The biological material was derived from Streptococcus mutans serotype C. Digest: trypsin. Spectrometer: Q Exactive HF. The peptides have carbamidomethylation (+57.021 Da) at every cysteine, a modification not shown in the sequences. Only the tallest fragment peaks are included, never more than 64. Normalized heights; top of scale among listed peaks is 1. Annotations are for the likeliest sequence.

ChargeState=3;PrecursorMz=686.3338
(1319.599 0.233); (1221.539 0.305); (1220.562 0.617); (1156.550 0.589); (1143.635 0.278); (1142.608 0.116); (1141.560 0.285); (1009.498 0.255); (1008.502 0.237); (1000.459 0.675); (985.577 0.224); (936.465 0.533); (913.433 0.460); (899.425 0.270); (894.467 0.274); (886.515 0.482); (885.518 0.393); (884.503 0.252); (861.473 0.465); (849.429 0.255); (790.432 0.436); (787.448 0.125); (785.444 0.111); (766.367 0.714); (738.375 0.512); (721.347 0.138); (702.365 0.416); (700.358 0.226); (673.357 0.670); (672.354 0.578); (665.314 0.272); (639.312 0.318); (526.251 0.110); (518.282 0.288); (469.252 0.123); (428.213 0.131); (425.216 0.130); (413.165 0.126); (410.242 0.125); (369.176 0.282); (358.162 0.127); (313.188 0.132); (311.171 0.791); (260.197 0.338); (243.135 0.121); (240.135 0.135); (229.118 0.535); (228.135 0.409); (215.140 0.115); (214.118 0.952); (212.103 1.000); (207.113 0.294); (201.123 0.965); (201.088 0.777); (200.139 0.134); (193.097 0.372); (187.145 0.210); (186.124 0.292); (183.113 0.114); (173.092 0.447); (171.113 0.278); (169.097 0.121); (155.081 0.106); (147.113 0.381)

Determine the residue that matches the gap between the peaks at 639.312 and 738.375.
The gap amounts to 99.063; the matching residue is valine (V) at residue mass 99.068.

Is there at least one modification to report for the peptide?
The answer is yes: oxidation on M14.

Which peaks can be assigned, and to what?
147.113	y1 +K
260.197	y2 +I
518.282	y4 +EE
665.314	y5 +M[Oxidation]
766.367	y6 +T
913.433	y7 +F
1000.459	y8 +S
1220.562	y10 +GY
1319.599	y11 +V
201.088	b2 +AE
428.213	b4 +IN
639.312	b6 +PN
738.375	b7 +V
894.467	b9 +VG
702.365	y6-CH4SO
849.429	y7-CH4SO
936.465	y8-CH4SO
1156.550	y10-CH4SO
721.347	b7-NH3
173.092	a2
311.171	int. PNV
313.188	int. NVV
410.242	int. PNVV
425.216	int. NPNV

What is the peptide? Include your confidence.
AEINPNVVGYSFTM[Oxidation]EEIK
Chance of being right: 99%

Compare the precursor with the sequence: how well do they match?
Error -1.3 ppm vs. calculated m/z 686.3347.

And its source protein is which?
Glucosyltransferase-I (gtfB, P08987), residues 575 to 592; number of other genes with the same peptide: 1.

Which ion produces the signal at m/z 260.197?
m/z 260.197 is identified as y2, representing the last 2 residues (IK), charge 1+.